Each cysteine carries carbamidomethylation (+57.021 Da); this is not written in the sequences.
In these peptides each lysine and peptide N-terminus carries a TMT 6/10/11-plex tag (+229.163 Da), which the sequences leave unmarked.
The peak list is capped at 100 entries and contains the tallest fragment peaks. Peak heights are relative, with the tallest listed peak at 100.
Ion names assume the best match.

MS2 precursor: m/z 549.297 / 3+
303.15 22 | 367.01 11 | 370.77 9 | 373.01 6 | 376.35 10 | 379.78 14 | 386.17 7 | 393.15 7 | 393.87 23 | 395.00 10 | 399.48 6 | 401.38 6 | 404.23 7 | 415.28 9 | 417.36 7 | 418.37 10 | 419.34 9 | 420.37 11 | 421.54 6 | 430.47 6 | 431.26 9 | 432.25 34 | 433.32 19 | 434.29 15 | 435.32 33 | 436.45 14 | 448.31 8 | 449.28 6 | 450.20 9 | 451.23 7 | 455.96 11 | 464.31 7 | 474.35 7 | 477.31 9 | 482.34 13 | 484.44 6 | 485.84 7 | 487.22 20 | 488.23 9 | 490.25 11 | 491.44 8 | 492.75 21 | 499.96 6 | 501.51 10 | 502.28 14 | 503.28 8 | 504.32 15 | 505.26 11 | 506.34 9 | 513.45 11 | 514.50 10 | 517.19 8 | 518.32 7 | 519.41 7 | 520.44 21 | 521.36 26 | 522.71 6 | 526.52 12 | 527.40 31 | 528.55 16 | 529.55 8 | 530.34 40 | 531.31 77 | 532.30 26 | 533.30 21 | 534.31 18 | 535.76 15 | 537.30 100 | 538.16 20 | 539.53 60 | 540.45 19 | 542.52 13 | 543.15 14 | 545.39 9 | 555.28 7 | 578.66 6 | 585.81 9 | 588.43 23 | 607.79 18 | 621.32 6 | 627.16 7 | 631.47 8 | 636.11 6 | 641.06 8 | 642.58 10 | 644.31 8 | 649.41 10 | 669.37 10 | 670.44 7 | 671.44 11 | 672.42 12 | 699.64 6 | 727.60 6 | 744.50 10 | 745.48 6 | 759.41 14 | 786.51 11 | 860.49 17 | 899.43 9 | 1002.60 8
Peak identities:
m/z 303.15: y2
m/z 432.25: y3
m/z 435.32: b6-H2O(2+)
m/z 474.35: b2
m/z 545.39: y4
m/z 588.43: b3
m/z 607.79: b9(2+)
m/z 644.31: y5
m/z 672.42: b10(2+)
m/z 759.41: y6
m/z 786.51: b5
m/z 860.49: y7
m/z 1002.60: b7
Best hit: LMNPTTDVLEQR
How sure: 0.99
Explained intensity: 15% | Cleavages seen: 8 of 11 | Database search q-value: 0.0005 | Source protein: O-acetylhomoserine/O-acetylserine sulfhydrylase (Synpcc7942_0370, Q31RB7) | Position in protein: 57-68 | Taxon: Synechococcus elongatus | Precursor neutral mass: 1644.869 Da | Residues the ladder does not order: L1-M2, P4-T5, Q11-R12

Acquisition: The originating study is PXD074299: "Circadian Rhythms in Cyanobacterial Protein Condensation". The sample was taken from Synechococcus elongatus PCC 7942 = FACHB-805. Pellet and supernatant proteins chloroform-methanol extracted, trypsin digested, TMT labelled and fractionated; nano C18 Reprosil column, 180 min ACN gradient, Orbitrap Fusion Lumos DDA top20 HCD. Sample details: strain: PCC 7942; time: dawn; extract: insoluble pellet fraction. Protein cleavage by trypsin. The spectra come from Orbitrap Fusion Lumos, and fragmentation was by CID. Fragment tolerance: 0.5 m/z.